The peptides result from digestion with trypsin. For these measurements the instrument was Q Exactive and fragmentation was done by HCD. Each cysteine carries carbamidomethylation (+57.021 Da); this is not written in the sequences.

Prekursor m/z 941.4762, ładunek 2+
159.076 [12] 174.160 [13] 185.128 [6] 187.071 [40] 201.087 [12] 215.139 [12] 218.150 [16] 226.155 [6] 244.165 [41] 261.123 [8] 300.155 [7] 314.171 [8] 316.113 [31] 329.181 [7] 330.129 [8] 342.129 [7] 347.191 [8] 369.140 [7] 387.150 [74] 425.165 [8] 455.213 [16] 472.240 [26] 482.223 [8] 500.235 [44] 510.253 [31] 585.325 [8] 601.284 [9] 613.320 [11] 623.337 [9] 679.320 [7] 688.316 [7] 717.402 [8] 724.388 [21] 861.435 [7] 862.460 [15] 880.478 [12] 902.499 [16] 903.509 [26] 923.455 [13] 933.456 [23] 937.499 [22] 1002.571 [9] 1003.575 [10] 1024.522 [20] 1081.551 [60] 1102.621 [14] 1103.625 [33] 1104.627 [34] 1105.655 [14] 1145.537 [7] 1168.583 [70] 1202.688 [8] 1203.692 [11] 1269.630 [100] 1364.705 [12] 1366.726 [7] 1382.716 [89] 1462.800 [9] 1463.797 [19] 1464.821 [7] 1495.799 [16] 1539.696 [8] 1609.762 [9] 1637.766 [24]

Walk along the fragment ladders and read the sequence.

The precursor is at m/z 941.4762, its charge is 2+, and its neutral mass is 1880.938 Da.

We read the y series from the C-terminus, starting from water plus a proton (19.018):
y2 218.150: +199.132 = a gap, perhaps A + K
y3 347.191: +129.041 = E
y4 510.253: +163.062 = Y
y5 623.337: +113.084 = L/I
y6 724.388: +101.051 = T
y(n) 880.478: +156.090 = a gap, perhaps R, or G + V
y(n) 937.499: +57.021 = G
y(n) 1024.522: +87.023 = S
y(n) 1081.551: +57.029 = G
y(n) 1168.583: +87.032 = S
y(n) 1269.630: +101.047 = T
y(n) 1382.716: +113.086 = L/I
y(n) 1495.799: +113.083 = L/I
Final y -> MH+: 386.15 = a stretch of undetermined residues

Reading from the N-terminal end, the b series starts at a proton (1.007):
b(n) 187.071: +186.064 = a gap, perhaps W, or A + D, or E + G
b(n) 316.113: +129.042 = E
b(n) 387.150: +71.037 = A
b(n) 500.235: +113.085 = L/I
b(n) 613.320: +113.085 = L/I

These steps get as far as (186.064 Da)EALLTSGSG(156.090 Da)TLYE(199.132 Da), leaving the gaps open. I and L are not distinguished.

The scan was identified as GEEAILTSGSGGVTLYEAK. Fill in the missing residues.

The gap of 186.064 is GE, calculated 186.064.
The gap of 156.090 is GV, calculated 156.090.
The gap of 199.132 is AK, calculated 199.132.
The peptide's calculated mass is 1880.937 Da.

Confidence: very high
Matched peaks: 159.08 = a2+ | 185.13 = int AI | 187.07 = b2+ | 201.09 = int EA | 215.14 = int LT | 218.15 = y2+ | 314.17 = int EAI | 316.11 = b3+ | 329.18 = y3-H2O+ | 330.13 = int EEA | 347.19 = y3+ | 369.14 = b4-H2O+ | 387.15 = b4+ | 472.24 = a5+ | 482.22 = b5-H2O+ | 500.24 = b5+ | 510.25 = y4+ | 585.33 = a6+ | 613.32 = b6+ | 623.34 = y5+ | 724.39 = y6+ | 862.46 = y8-H2O+ | 880.48 = y8+ | 937.50 = y9+ | 1024.52 = y10+ | 1081.55 = y11+ | 1168.58 = y12+ | 1269.63 = y13+ | 1364.71 = y14-H2O+ | 1382.72 = y14+ | 1495.80 = y15+